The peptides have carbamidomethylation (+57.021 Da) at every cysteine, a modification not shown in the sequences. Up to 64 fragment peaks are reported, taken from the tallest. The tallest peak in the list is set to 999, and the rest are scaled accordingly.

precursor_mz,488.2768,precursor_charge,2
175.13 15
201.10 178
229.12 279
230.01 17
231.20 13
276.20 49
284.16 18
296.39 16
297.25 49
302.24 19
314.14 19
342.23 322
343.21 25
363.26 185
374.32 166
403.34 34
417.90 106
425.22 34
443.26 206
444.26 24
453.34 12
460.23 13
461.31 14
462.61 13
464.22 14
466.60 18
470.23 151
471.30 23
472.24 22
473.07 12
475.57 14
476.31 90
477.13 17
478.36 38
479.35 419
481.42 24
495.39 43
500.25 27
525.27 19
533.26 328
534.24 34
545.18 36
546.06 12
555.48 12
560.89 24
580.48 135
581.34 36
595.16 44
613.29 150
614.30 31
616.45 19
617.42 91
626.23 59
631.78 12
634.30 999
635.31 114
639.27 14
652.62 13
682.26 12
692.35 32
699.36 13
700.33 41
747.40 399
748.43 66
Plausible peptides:
#1 DLITGLSTR - firm, 99%
Modified residues: none; Precursor mass error: -0.6 ppm; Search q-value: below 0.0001; Observed mass: 974.539 Da; Order taken from the database: D1-L2, T8-R9
Ion assignments:
276.20 y2
363.26 y3
476.31 y4
533.26 y5
634.30 y6
747.40 y7
374.32 y7(2+)
229.12 b2
342.23 b3
443.26 b4
500.25 b5
613.29 b6
700.33 b7
425.22 b4-H2O
201.10 a2
479.35 p-H2O(2+)
444.26 b4+i
477.13 y4+i
534.24 y5+i
614.30 b6+i
635.31 y6+i
748.43 y7+i

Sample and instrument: In terms of species, the sample is from Magallana gigas. Experimental condition: material: gill mitochondria; extract: phosphoprotein-enriched mitochondrial proteins. Cleaved with trypsin. Peptides were fragmented with CID. Fragment tolerance: 0.5 m/z.